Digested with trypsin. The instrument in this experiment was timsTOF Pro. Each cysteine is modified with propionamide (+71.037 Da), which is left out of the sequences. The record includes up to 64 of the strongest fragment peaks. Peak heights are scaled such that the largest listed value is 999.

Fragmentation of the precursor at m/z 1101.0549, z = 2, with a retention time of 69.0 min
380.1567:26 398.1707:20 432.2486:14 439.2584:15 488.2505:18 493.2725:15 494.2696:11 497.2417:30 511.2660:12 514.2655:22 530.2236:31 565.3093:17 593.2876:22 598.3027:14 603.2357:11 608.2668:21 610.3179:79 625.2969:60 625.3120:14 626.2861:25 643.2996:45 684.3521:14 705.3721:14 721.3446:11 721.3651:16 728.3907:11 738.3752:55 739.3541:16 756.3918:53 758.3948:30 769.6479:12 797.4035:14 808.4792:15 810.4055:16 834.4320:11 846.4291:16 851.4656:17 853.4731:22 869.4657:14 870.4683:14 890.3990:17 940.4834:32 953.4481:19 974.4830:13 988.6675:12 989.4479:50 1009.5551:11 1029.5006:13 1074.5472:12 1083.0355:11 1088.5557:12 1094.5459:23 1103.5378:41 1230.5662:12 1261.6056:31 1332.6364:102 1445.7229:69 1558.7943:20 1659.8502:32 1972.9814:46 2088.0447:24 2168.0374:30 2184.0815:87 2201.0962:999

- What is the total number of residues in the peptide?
  A total of 19 residues.

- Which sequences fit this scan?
  IDGQQTIIACIESHQFQAK (prob. 99%)

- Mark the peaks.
  prec = 2201.0962, y11 = 1332.6364, y12 = 1445.7229, b6-H2O = 625.2969, b7-H2O = 738.3752, b7 = 756.3918, y17 = 1972.9814, b6 = 643.2996, y14 = 1659.8502, y10 = 1261.6056, y6 = 758.3948, b6-NH3 = 626.2861, y18 = 2088.0447, y13 = 1558.7943, b8-H2O = 851.4656, b7-NH3 = 739.3541, y4 = 493.2725, b8 isotope = 870.4683, b8 = 869.4657, y8 = 974.4830, a7 = 728.3907

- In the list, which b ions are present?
  b6, b7 and b8.